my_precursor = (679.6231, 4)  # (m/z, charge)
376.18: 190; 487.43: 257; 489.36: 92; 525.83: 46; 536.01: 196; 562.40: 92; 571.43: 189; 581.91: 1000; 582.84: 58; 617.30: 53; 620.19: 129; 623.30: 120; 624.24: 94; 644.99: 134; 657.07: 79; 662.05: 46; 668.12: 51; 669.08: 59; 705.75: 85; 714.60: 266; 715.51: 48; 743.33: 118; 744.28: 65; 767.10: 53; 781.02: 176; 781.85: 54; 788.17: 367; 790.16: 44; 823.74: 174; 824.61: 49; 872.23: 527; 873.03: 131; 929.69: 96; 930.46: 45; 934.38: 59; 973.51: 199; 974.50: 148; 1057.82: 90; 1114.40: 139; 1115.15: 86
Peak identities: 376.18 (y1 +K[TMT6plex]), 489.36 (y2 +L), 657.07 (y9 2+), 714.60 (y10 2+ +D), 788.17 (y11 2+ +F), 525.83 (y11 3+), 581.91 (y13 3+ +PA), 929.69 (y14 2+ +D), 620.19 (y14 3+), 669.08 (y15 3+ +F), 571.43 (b11 2+), 644.99 (b12 2+ +F), 767.10 (b14 2+ +DE), 1057.82 (b19 2+), 1114.40 (b20 2+ +L), 743.33 (b20 3+), 781.02 (b21 3+ +L), 562.40 (b11-H2O 2+), 487.43 (b9 2+ or y6 2+), 536.01 (b10 2+ or y7 2+), 823.74 (y12 2+ or b15 2+), 872.23 (y13 2+ or b16 2+), 973.51 (y6 or b9)
Peptide: GSRPLLSFDPAFDELPHYALLK[TMT6plex] [0.99]
PTMs: a TMT 6/10/11-plex tag on K22
Molecular formula: C125[13C]4H196N29[15N]O34
Theoretical neutral mass: 2714.4635 Da
Mass error: -0.1 ppm
Backbone bonds with an ion: 10 of 21
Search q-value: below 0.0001
Taxon: Homo sapiens
Stretches of unproven order: G1-S7, P10-A11, L15-A19

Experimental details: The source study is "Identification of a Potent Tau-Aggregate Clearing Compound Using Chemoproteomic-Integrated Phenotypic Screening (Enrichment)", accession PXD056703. The origin of the sample is Homo sapiens. Chemoproteomic target identification for a tau-aggregate clearing compound: SH-SY5Y cells were treated with photoaffinity/alkyne probe compounds with or without excess competitor compound, and probe-labelled proteins were enriched and quantified by TMT multiplexing. The study aims to find the protein targets (e.g. ER thioredoxin-domain proteins) that mediate tau aggregate clearance. The sample: strain: SH-SY5Y; material: cell lysate; extract: streptavidin enrichment of probe-labelled proteins. Digestion enzyme: trypsin. Measured on Orbitrap Fusion Lumos (CID). Fragments were measured at unit resolution, so match them within 0.5 m/z.